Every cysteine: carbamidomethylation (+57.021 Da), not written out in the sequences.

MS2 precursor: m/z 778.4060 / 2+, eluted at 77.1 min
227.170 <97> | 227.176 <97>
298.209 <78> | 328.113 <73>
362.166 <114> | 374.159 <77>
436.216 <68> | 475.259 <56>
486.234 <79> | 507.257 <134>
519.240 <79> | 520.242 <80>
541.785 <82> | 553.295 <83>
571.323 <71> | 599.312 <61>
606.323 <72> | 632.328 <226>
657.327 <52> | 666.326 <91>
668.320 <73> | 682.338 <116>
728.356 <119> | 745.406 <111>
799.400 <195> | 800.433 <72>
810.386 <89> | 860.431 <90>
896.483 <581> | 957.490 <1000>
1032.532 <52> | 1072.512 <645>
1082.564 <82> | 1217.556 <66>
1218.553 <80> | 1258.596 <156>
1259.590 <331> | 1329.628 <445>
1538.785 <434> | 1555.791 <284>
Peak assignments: [(519.240, "y4"), (632.328, "y5 +L"), (745.406, "y6 +L"), (860.431, "y7 +D"), (957.490, "y8 +P"), (1072.512, "y9 +D"), (1258.596, "y10 +W"), (1329.628, "y11 +A"), (227.176, "b2 +LI"), (298.209, "b3 +A"), (599.312, "b5 +WD"), (571.323, "a5"), (1555.791, "precursor"), (328.113, "internal DPD"), (486.234, "internal IAWD"), (553.295, "internal PDLLN"), (682.338, "internal PDLLNE")]
Putative peptide: LIAWDPDLLNEEK, 99%
Elemental formula: C71H110N16O23; Observed mass: 1554.797 Da; Residues whose order the peaks leave open: N10-K13

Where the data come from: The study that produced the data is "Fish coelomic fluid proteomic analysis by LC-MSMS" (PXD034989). Proteins were proteolysed with trypsin. These spectra were measured on timsTOF Pro.